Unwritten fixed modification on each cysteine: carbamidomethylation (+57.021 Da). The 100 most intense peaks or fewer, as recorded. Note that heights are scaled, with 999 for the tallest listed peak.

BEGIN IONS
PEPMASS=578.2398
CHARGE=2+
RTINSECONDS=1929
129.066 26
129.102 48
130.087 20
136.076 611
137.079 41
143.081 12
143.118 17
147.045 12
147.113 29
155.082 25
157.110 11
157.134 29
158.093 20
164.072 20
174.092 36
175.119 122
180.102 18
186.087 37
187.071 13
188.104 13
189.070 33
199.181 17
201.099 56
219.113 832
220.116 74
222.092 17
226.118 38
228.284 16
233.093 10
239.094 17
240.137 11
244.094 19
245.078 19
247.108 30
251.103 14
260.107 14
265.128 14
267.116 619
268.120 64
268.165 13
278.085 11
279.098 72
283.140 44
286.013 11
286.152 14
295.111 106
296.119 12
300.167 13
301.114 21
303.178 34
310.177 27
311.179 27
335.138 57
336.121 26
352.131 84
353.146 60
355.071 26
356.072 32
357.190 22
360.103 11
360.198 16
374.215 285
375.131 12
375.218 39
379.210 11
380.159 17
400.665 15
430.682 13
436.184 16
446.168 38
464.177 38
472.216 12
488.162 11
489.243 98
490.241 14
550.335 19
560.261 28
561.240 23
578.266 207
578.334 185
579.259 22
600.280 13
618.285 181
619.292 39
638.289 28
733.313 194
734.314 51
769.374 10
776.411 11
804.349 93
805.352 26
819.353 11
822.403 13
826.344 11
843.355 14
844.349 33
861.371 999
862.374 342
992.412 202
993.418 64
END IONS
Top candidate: YMGADEDAGAR
ID confidence: very high
Elemental formula: C46H70N14O19S | Mass error: -1.0 ppm | Explained intensity: 63% | Observed mass: 1154.465 Da
Peak identities:
129.07: internal GA
136.08: imm Y
137.08: imm Y M+1
157.11: y1-H2O+
158.09: y1-NH3+
175.12: y1+
187.07: internal AD
189.07: internal MG
244.09: internal GAD
245.08: internal DE
260.11: internal MGA
267.12: a2+
268.12: a2+ M+1
286.15: y3-NH3+
295.11: b2+
303.18: y3+
352.13: b3+
357.19: y4-NH3+
360.10: internal DED
374.22: y4+
375.13: internal MGAD
375.22: y4+ M+1
472.22: y5-NH3+
489.24: y5+
490.24: y5+ M+1
600.28: y6-H2O+
618.29: y6+
619.29: y6+ M+1
733.31: y7+
734.31: y7+ M+1
804.35: y8+
805.35: y8+ M+1
843.36: y9-H2O+
844.35: y9-NH3+
861.37: y9+
862.37: y9+ M+1
992.41: y10+
993.42: y10+ M+1

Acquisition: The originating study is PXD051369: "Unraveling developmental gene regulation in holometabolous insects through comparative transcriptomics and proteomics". This one is from Bombyx mori. Experimental condition: material: whole animal; time: egg, freshly laid (white); stage: egg. The peptides come from proteins digested with trypsin. Spectra were acquired by HCD fragmentation; the instrument was Orbitrap Exploris 480.